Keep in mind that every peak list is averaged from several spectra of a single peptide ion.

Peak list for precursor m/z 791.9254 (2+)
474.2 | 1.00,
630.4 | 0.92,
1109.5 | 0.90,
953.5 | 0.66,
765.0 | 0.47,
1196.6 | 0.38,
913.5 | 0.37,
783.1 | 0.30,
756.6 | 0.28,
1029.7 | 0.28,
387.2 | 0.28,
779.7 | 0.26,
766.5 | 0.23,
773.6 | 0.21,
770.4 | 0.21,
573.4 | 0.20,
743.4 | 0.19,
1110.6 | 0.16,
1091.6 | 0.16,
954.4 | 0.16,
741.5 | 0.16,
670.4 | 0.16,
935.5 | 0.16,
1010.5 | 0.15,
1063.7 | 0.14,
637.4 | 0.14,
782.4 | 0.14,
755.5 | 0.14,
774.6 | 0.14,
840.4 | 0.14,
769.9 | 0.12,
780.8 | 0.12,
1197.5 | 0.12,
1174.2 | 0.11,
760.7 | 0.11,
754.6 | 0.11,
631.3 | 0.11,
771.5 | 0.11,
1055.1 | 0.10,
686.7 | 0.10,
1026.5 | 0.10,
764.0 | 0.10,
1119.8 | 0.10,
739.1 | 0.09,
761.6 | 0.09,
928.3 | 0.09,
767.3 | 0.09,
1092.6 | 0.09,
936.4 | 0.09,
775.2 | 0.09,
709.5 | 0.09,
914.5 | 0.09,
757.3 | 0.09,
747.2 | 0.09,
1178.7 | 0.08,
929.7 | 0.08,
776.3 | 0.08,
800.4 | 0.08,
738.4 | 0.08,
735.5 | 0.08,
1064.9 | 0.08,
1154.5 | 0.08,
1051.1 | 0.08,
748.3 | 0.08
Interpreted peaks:
387.2	y3
474.2	y4
573.4	y5
630.4	y6
743.4	y7
800.4	y8
913.5	y9
1026.5	y10
1154.5	y11
670.4	b6
840.4	b8
953.5	b9
1010.5	b10
1109.5	b11
1196.6	b12
782.4	y8-H2O
935.5	b9-H2O
1091.6	b11-H2O
1178.7	b12-H2O
783.1	parent-H2O^2
631.3	y6 M+1
914.5	y9 M+1
936.4	b9-H2O M+1
954.4	b9 M+1
1110.6	b11 M+1
1197.5	b12 M+1
Rank 1: GELEQILGLGVSPDR
Estimated confidence: confident, 99%
PTMs: none
Explained intensity: 58%
Bond coverage: 9 of 14
Protein: Ornithine decarboxylase (spe1, Q9UQW9)
Residues: 122-136
Taxon: Schizosaccharomyces pombe

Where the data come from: The origin of the sample is Schizosaccharomyces pombe. Acquired with CID fragmentation. Fragment m/z values are accurate only to about 0.5.